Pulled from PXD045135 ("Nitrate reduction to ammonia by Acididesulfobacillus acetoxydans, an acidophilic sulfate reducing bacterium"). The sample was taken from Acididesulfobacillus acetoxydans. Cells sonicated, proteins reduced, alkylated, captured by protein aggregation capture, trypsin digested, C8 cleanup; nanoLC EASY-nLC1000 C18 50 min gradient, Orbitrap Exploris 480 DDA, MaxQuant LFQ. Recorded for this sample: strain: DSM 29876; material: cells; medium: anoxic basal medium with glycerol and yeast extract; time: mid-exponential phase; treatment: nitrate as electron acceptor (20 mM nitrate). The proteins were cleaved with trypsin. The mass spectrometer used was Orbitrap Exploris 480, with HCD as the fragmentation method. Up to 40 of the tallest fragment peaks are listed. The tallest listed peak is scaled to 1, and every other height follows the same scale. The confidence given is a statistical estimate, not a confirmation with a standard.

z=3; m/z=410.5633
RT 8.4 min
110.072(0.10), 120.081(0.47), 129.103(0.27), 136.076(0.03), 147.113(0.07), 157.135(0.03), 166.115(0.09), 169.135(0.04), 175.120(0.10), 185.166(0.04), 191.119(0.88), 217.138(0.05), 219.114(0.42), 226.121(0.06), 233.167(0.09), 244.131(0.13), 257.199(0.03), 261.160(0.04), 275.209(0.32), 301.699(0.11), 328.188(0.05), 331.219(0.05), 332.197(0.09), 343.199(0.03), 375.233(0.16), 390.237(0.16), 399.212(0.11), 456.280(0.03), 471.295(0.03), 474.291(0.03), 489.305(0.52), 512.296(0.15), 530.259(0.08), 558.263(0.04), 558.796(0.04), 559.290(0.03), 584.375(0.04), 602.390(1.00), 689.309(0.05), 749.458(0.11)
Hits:
* IKDM(ox)TLLSHR, very likely
Modified residues: oxidation on M4 | Monoisotopic mass: 1228.6598 Da | Precursor error: +6.7 ppm | Matched intensity: 8% | Backbone bonds with an ion: 4 of 9 | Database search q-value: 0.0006 | Protein match: Predicted RNA-binding protein (DEACI_1325, A0A8S0WF50) | Residues whose order the peaks leave open: K2-L6, S8-H9
Interpreted peaks: {"110.072": "imm. H", "175.120": "y1", "399.212": "y3", "512.296": "y4", "558.796": "y9^2"}